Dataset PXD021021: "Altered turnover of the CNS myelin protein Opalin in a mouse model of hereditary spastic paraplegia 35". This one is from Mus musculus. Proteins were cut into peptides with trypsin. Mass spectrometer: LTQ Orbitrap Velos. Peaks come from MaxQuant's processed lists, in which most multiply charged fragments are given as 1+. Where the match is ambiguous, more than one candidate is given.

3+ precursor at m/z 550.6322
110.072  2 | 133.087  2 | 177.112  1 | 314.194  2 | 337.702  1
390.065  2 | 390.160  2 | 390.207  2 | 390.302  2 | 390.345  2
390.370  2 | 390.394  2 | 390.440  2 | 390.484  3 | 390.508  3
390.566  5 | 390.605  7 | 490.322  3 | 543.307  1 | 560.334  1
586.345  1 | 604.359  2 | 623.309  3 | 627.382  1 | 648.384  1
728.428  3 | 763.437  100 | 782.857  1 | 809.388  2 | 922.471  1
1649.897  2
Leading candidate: [TMT6plex]-MFDWITHNK[TMT6plex]
Confidence: 90%
Molecular formula: C71[13C]8H118N16[15N]2O18S
Calculated monoisotopic mass: 1648.8801 Da
Explained intensity: 12%
Bonds covered: 5 of 8
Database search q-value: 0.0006
From protein: Triple functional domain protein (Trio, Q0KL02)
Protein positions: 352-360
Taxon: Mus musculus
Neutral mass: 1648.875 Da
Order not fixed by the main ion series: M1-D3, N8-K9
Fragment assignments:
m/z 110.072: immonium H
m/z 314.194: y3++
m/z 490.322: y2
m/z 623.309: b3
m/z 627.382: y3
m/z 728.428: y4
m/z 809.388: b4
m/z 922.471: b5
m/z 1649.897: p